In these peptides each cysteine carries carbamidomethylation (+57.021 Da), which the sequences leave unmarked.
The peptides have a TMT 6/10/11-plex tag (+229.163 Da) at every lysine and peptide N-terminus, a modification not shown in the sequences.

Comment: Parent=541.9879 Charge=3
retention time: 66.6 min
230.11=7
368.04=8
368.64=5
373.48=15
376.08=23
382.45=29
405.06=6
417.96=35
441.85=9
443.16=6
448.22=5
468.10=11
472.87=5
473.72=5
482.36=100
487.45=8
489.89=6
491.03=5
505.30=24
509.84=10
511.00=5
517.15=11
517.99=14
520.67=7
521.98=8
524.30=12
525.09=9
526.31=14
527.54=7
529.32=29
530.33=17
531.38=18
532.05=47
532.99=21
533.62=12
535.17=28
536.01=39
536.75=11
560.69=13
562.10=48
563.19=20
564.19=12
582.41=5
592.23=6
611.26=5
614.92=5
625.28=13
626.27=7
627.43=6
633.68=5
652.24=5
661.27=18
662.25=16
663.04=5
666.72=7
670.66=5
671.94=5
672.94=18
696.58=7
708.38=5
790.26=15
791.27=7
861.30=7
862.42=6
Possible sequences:
1) VLPSHAEVGEK (secure, 99%)
Chemical formula: C67[13C]8H124N16[15N]2O21 | Theoretical neutral mass: 1622.9398 Da | Error: +1.3 ppm | Cleavages seen: 6 of 10 | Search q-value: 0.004 | Protein: Msx2-interacting protein (Spen, Q62504) | Order not shown by the fragments: V1-H5
Identified fragments: {"y1": 376.08, "y2": 505.30, "y3": 562.10, "y4": 661.27, "y5": 790.26, "y6": 861.30, "b6++": 417.96, "b7++": 482.36, "b8++": 532.05, "b9++": 560.69, "b10++": 625.28, "p-H2O+++": 536.01, "y3 isotope": 563.19, "y5 isotope": 791.27}

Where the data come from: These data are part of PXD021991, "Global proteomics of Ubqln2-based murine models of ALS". The study covers Homo sapiens and Mus musculus. Sample details: material: hippocampus; tmt channels: Ubqln2 knockout and wild type littermates mixed; method: TMT10-plex SPS-MS3, Orbitrap Fusion; fraction: 6. The digesting enzyme was trypsin. Peptides were fragmented with CID. MS2 resolution: low (0.5 m/z tolerance).